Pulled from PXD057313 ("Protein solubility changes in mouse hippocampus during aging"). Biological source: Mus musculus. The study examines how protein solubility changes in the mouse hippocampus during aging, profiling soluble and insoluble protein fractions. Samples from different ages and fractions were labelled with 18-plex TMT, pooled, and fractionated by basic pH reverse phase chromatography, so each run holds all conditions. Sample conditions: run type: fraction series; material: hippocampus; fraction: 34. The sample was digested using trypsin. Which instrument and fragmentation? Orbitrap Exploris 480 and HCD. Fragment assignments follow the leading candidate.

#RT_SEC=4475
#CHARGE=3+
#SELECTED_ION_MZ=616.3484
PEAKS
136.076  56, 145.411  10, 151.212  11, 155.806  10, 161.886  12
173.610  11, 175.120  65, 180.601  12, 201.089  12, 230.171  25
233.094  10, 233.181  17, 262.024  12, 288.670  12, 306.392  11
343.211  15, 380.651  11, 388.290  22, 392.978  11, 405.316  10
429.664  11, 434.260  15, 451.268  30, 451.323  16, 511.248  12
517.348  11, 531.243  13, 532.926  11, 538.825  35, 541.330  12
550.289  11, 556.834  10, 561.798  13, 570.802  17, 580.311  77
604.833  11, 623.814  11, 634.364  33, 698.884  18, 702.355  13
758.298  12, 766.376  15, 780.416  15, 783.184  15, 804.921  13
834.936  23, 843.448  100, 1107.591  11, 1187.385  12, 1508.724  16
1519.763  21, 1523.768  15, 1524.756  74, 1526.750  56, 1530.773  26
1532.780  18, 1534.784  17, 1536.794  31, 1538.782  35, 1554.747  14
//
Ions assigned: 136.076 Y immonium; 175.120 y1; 434.260 b1; 451.268 y3; 541.330 b4++; 580.311 y4; 634.364 b6++; 698.884 b7++; 766.376 y6; 780.416 b8++
Peptide matches:
  (+304.21)-ESQK(+304.21)ADEYLR [0.98]
PTMs: a TMTpro tag on the N-terminus and a TMTpro tag on K4 | Molecular formula: C68[13C]14H133N17[15N]4O26 | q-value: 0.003 | Protein match: Vacuolar protein sorting-associated protein 16 homolog (Vps16, Q920Q4) | Position in protein: 359-368 | Organism: Mus musculus